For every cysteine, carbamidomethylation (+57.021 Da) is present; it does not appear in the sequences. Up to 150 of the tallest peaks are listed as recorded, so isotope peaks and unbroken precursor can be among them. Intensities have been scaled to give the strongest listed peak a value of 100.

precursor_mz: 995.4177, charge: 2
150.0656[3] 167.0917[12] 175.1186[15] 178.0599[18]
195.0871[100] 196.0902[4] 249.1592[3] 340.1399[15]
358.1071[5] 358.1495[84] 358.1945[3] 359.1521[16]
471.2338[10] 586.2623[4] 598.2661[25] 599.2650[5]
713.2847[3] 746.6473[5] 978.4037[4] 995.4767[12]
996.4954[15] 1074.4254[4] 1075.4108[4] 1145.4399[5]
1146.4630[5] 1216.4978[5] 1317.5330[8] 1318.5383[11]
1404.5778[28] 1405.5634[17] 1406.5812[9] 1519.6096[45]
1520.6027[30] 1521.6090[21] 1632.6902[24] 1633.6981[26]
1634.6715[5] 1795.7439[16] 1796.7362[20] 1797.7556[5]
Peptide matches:
1. GHYLN[+0.9840]STAATMEDMYER, very strong, 99%
Molecular formula: C83H124N22O31S2 | Theoretical neutral mass: 1988.8244 Da | Matched intensity: 83% | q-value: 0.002 | Measured neutral mass: 1988.821 Da | Residues the ladder does not order: G1-H2, T10-E12, M14-E16
Labelled peaks:
ion	m/z
y1 +R	175.1186
y4 +MYE	598.2661
y5 +D	713.2847
y8 +TME	1074.4254
y9 +A	1145.4399
y10 +A	1216.4978
y11 +T	1317.5330
y12 +S	1404.5778
y13 +N[+0.9840]	1519.6096
y14 +L	1632.6902
y15 +Y	1795.7439
b2 +GH	195.0871
b3 +Y	358.1495
b4 +L	471.2338
b5 +N[+0.9840]	586.2623
b3-18	340.1399
a2	167.0917
b2 13C	196.0902
b3 13C	359.1521
y4 13C	599.2650
y11 13C	1318.5383
y13 13C	1520.6027
y13 13C2	1521.6090
y14 13C	1633.6981
y15 13C	1796.7362

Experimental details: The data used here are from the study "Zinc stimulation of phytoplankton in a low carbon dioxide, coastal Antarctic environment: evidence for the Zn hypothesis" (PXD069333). The sample: organism: marine phytoplankton community (marine metagenome); material: seawater particulate biomass on GFF filter; setting: coastal Antarctic surface ocean, shipboard incubation. Protease used: trypsin. Data were collected on Orbitrap Fusion.